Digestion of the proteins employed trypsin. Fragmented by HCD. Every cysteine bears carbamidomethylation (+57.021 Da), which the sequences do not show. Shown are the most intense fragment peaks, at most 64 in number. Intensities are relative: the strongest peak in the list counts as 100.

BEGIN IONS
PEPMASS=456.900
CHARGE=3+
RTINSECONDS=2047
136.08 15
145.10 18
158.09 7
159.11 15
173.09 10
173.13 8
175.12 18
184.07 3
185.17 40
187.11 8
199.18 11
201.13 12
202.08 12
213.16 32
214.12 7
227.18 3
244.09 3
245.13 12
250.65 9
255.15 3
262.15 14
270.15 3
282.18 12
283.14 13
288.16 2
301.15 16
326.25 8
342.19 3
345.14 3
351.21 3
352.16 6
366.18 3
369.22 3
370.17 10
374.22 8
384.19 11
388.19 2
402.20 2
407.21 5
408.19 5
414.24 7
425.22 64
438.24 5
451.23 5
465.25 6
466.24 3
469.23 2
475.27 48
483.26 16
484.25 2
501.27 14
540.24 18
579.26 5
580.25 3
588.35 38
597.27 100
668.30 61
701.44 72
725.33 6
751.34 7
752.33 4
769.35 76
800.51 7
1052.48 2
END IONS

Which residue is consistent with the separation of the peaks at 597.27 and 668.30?
Gap 71.03: alanine (A), residue mass 71.04.

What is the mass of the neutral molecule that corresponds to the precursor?
The expression (m/z − 1.00728) × 3 evaluates to 1367.678 Da.

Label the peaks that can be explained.
175.12: y1; 262.15: y2; 425.22: y3; 540.24: y4; 597.27: y5; 668.30: y6; 769.35: y7; 201.13: b2; 414.24: b4; 501.27: b5; 158.09: y1-NH3; 245.13: y2-NH3; 407.21: y3-H2O; 408.19: y3-NH3; 579.26: y5-H2O; 751.34: y7-H2O; 752.33: y7-NH3; 1052.48: y10-NH3; 282.18: b3-H2O; 483.26: b5-H2O; 173.13: a2; 145.10: internal TA-CO; 159.11: internal SV-CO; 173.09: internal TA; 184.07: internal NS-H2O; 187.11: internal SV; 202.08: internal NS; 214.12: internal VN; 244.09: internal AGD; 270.15: internal SVT-H2O; 283.14: internal SVN-H2O; 288.16: internal SVT; 301.15: internal SVN; 345.14: internal TAGD; 388.19: internal SVNS; 402.20: internal NSVT; 136.08: immonium Y

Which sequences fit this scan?
- LSVNSVTAGDYSR: 99%